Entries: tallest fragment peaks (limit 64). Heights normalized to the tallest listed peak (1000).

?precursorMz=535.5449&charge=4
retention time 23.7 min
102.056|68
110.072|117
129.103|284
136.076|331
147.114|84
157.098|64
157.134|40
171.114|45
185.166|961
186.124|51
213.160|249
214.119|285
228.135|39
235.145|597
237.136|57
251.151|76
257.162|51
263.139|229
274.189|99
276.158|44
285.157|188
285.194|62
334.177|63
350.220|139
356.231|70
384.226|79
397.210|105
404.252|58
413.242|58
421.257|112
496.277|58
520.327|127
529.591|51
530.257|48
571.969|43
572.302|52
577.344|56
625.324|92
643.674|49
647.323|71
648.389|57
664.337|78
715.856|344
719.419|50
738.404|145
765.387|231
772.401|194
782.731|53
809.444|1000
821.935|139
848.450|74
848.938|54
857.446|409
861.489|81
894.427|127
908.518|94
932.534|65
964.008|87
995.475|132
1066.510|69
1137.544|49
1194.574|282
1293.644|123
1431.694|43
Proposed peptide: LVGGVAVIHVGAATETEMKEK, confident
Chemical formula: C93H159N25O30S; Precursor mass error: +4.6 ppm; Share of listed intensity explained: 58%; Cleavages seen: 16 of 20; Order not shown by the fragments: L1-V2, G3-V5, E17-M18
Labelled peaks: 102.056 is imm E | 110.072 is imm H | 129.103 is y1-H2O | 147.114 is y1 | 157.098 is internal VG | 171.114 is internal VA | 185.166 is a2 | 213.160 is b2 | 214.119 is internal VGG | 228.135 is internal GVA | 237.136 is internal HV | 251.151 is internal IH | 276.158 is y2 | 285.157 is internal GGVA | 350.220 is internal VIH | 404.252 is y3 | 421.257 is internal AVIH | 571.969 is y16^3 | 572.302 is y16^3+i | 647.323 is y12^2 | 664.337 is y5 | 715.856 is y13^2 | 765.387 is y6 | 772.401 is y14^2 | 821.935 is y15^2 | 848.450 is y16-H2O^2 | 848.938 is y16-NH3^2 | 857.446 is y16^2 | 894.427 is y7 | 964.008 is y19^2 | 995.475 is y8 | 1066.510 is y9 | 1137.544 is y10 | 1194.574 is y11 | 1293.644 is y12

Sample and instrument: The study's record names Nitratidesulfovibrio vulgaris str. Hildenborough and Methanococcus maripaludis S2. Sample details: material: whole cells; medium: CCMA medium, anaerobic, 37 °C; time: stationary phase. The proteins had been digested by trypsin. The spectra come from Orbitrap Exploris 480, and fragmentation was by HCD.